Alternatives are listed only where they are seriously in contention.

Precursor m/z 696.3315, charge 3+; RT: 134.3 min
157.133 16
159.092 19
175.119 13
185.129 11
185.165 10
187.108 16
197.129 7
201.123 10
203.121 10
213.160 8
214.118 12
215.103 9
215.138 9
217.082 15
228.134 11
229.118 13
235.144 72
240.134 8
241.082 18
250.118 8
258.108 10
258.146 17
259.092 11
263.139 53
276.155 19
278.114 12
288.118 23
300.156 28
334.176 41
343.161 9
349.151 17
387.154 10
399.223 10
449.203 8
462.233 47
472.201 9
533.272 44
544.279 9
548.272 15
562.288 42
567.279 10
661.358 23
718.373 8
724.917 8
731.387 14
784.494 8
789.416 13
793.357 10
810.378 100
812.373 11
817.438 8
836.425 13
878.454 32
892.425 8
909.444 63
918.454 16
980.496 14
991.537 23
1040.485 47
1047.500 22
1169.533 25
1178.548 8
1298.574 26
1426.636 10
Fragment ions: 157.133 internal AI-CO, 159.092 Imm-W, 185.129 internal AI, 187.108 internal DV-CO, 201.123 internal ID-CO, 214.118 internal VN, 215.103 internal DV, 228.134 internal VQ, 229.118 internal ID, 235.144 a2, 241.082 internal EE-H2O, 250.118 internal NY-CO, 258.108 internal QE, 258.146 y2-H2O, 259.092 internal EE, 263.139 b2, 276.155 y2, 278.114 internal NY, 300.156 internal AID, 334.176 b3, 343.161 internal DVQ, 349.151 internal NYA, 387.154 internal QEE, 399.223 internal AIDV, 462.233 y3, 472.201 internal DVQE, 533.272 y4, 544.279 b5-H2O, 562.288 b5, 661.358 b6, 789.416 b7, 793.357 y6-NH3, 810.378 y6, 892.425 y7-NH3, 909.444 y7, 918.454 b8, 1040.485 y8, 1047.500 b9, 1169.533 y9, 1178.548 b10, 1298.574 y10, 1426.636 y11
Plausible peptides: {"VYAIDVQEEMVNYAWEK": 0.99}
Modifications: none
Formula: C95H139N21O30S
Protein's organism: Aquifex aeolicus
Neutral mass: 2085.973 Da
Stretches of unproven order: V1-Y2, I4-D5, N12-Y13, E16-K17

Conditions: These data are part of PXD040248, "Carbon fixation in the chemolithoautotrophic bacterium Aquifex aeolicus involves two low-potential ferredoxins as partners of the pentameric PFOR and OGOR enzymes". Organism(s): Aquifex aeolicus. Recorded for this sample: strain: VF5; material: cells; medium: SME mineral medium with thiosulfate under H2/CO2; time: late exponential phase; extract: total protein extract (5% SDS), S-Trap digestion. Proteolysis: trypsin. Instrument used: Q Exactive. Fragmentation used: HCD.